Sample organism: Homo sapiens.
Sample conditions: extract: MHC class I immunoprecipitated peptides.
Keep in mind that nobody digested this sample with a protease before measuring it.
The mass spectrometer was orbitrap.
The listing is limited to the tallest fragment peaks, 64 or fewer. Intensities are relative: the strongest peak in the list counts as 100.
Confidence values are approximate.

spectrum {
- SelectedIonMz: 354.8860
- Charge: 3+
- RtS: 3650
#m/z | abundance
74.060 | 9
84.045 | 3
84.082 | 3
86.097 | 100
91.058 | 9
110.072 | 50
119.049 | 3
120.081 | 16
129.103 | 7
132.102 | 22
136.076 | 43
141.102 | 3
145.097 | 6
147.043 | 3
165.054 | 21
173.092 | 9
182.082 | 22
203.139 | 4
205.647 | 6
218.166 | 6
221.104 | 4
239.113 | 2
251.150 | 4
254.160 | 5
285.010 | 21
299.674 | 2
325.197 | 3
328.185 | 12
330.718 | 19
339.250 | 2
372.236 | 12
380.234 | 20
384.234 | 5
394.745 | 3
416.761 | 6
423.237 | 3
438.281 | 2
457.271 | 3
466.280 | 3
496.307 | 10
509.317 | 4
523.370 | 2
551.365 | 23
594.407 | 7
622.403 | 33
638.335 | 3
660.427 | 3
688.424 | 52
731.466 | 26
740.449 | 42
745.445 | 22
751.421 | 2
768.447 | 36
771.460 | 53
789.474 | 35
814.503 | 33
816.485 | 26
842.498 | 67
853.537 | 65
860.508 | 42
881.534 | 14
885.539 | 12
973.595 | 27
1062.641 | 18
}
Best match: APRIALHTAL (0.99)
Calculated monoisotopic mass: 1061.6346 Da
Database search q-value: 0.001
Species: Homo sapiens
Order taken from the database: P2-R3
Explained peaks: 132.10 is y1; 203.14 is y2; 496.31 is y9²⁺; 325.20 is b3; 438.28 is b4; 509.32 is b5; 622.40 is b6; 380.23 is b7²⁺; 860.51 is b8; 466.28 is b9²⁺; 423.24 is y4-H2O; 973.60 is y9-H2O; 842.50 is b8-H2O; 457.27 is b9-H2O²⁺; 141.10 is a2; 594.41 is a6; 1062.64 is precursor; 551.37 is int(PRIAL); 688.42 is int(PRIALH); 74.06 is T immonium; 86.10 is L/I immonium; 110.07 is H immonium